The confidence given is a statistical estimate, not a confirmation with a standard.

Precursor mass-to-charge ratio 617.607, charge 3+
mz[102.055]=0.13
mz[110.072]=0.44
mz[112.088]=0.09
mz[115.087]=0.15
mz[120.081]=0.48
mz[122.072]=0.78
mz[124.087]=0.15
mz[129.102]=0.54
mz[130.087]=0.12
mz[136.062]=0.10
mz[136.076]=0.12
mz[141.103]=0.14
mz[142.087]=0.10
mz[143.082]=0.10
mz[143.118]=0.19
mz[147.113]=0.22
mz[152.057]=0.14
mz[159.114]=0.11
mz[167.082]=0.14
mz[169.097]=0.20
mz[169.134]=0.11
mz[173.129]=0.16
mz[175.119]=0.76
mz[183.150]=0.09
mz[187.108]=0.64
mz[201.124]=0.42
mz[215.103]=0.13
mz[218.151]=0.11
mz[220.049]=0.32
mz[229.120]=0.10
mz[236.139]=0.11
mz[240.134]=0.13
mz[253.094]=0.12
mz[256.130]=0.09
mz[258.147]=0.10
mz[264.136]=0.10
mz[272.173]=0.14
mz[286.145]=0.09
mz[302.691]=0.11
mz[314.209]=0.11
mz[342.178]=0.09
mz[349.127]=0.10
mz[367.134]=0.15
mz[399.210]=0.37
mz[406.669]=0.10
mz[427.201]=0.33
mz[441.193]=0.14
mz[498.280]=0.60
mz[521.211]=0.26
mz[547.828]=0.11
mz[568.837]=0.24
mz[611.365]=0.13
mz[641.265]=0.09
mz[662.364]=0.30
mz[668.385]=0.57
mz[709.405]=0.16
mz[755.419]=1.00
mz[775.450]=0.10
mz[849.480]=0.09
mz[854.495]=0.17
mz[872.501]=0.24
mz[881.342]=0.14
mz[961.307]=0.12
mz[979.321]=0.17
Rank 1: ERNS[+79.9663]GDNGSVSGIVSHR (95%)
Modified residues: phosphorylation on S4; Calculated mass: 1849.8068 Da; Share of listed intensity explained: 34%; Bond coverage: 7 of 16; Source protein: Uncharacterized protein (NCU01729, V5IPH4); Protein positions: 679-695; Neutral mass: 1849.799 Da
What each peak is:
  175.119 y1
  399.210 y3
  498.280 y4
  611.365 y5
  668.385 y6
  755.419 y7
  854.495 y8
  641.265 b6-H3PO4
  406.669 b8-H3PO4²⁺
  979.321 b9-H2O
  102.055 a1
  240.134 internal SGI-H2O
  258.147 internal SGI
  110.072 imm. H
  112.088 imm. R-NH3

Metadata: Material from Neurospora crassa was analysed. Sample details: strain: FGSC 2489; genotype: wild type; medium: Vogel's salts, pre-grown on 2% sucrose; treatment: D-glucose; dose: 2 mM; time: 2 minute; extract: IMAC phosphopeptide enrichment. Proteolytic enzyme: trypsin. Instrument = Q Exactive.